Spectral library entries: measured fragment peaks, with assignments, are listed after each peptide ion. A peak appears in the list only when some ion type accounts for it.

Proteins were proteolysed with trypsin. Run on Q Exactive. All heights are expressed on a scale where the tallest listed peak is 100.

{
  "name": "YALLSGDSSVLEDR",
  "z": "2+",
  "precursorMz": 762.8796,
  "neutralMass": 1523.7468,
  "mzs": [158.091, 173.127, 175.118, 185.127, 185.164, 199.180, 201.122, 207.111, 213.158, 227.175, 235.106, 290.144, 314.205, 348.189, 419.186, 532.267, 631.336, 718.366, 805.403, 920.430, 977.446, 1064.479, 1177.559, 1290.648],
  "intensities": [3, 5, 30, 9, 17, 12, 10, 39, 11, 8, 84, 11, 3, 47, 3, 4, 4, 5, 27, 11, 39, 100, 45, 8],
  "label": ["y(1)-NH3", "int(LS-CO)", "y(1)", "int(AL)", "int(VL-CO)", "int(LL-CO)", "int(LS)", "a(2)", "int(VL)", "int(LL)", "b(2)", "y(2)", "int(LLS)", "b(3)", "y(3)", "y(4)", "y(5)", "y(6)", "y(7)", "y(8)", "y(9)", "y(10)", "y(11)", "y(12)"]
}
Probability: 0.99